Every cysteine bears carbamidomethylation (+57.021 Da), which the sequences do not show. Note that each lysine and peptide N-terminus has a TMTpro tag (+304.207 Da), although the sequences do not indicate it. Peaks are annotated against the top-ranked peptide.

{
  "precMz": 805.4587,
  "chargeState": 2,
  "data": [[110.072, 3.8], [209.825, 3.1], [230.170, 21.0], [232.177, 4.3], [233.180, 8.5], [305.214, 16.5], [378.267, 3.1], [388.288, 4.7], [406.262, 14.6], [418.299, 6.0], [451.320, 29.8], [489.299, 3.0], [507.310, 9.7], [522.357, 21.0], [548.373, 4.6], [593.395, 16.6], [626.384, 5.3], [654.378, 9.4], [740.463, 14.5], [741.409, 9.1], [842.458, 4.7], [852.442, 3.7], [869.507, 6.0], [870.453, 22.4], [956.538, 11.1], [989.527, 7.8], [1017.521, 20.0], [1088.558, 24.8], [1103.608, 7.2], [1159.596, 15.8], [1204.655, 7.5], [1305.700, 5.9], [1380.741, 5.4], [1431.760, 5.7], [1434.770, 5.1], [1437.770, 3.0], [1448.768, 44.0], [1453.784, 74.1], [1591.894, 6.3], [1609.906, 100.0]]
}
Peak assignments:
451.32 y1
522.36 y2
593.40 y3
740.46 y4
869.51 y5
956.54 y6
1103.61 y7
1204.66 y8
406.26 b1
507.31 b2
654.38 b3
741.41 b4
870.45 b5
1017.52 b6
1088.56 b7
1159.60 b8
489.30 b2-H2O
852.44 b5-H2O
378.27 a1
626.38 a3
842.46 a5
989.53 a6
1609.91 p
305.21 tag ion
Top hit: TTFSEFAAK
Assignment confidence: 99%
Calculated monoisotopic mass: 1608.9009 Da; Share of listed intensity explained: 65%; Taxon: Python bivittatus; Measured neutral mass: 1608.903 Da

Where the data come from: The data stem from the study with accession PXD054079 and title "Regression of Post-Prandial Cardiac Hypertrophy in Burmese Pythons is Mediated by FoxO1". Organism: Python bivittatus. Conditions of this sample: material: heart ventricle tissue; mixed: pooled feeding timepoints (TMT multiplex). Enzymatic digestion was performed using trypsin. The measurements were made on Q Exactive HF-X. Fragment peaks have been charge-reduced to 1+ wherever their charge could be determined.